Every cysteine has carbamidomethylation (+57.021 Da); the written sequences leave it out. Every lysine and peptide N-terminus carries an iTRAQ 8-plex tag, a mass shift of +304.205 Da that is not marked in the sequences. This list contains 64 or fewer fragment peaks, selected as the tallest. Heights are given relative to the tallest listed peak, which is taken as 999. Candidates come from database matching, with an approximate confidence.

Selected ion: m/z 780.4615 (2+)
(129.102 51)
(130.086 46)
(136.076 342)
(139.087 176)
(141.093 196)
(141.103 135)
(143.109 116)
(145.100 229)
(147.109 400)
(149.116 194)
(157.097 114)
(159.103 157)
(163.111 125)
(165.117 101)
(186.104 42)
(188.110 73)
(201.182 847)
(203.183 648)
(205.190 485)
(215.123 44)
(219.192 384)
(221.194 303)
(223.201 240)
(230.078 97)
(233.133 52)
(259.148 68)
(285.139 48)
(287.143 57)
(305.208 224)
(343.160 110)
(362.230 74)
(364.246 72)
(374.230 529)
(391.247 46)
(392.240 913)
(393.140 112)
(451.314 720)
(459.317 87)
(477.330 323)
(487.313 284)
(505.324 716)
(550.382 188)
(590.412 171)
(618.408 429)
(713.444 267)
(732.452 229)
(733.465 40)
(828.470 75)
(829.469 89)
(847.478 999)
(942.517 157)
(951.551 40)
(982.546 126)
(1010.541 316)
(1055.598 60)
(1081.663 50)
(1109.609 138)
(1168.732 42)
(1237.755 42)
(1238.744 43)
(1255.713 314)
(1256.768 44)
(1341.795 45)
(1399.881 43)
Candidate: SLINDYVK
Confidence: secure, 99%
Formula: C57[13C]14H118N16[15N]2O20
Error: -6.1 ppm
Backbone bonds with an ion: 7 of 7
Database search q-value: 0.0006
Marked peaks: 136.076 -> imm. Y | 230.078 -> int ND | 305.208 -> cleaved tag | 343.160 -> int IND | 364.246 -> a1 | 392.240 -> b1 | 393.140 -> int NDY | 451.314 -> y1 | 477.330 -> a2 | 487.313 -> b2-H2O | 505.324 -> b2 | 550.382 -> y2 | 590.412 -> a3 | 618.408 -> b3 | 713.444 -> y3 | 732.452 -> b4 | 828.470 -> y4 | 829.469 -> b5-H2O | 847.478 -> b5 | 942.517 -> y5 | 982.546 -> a6 | 1010.541 -> b6 | 1055.598 -> y6 | 1109.609 -> b7

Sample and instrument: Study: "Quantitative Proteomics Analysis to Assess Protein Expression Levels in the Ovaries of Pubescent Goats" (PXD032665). Sample species: Capra hircus. Conditions of this sample: strain: Anhui white goat; material: ovary; itraq mix: prepubertal and pubertal ovaries. Proteolytic enzyme: trypsin. The peptides were measured on Q Exactive HF.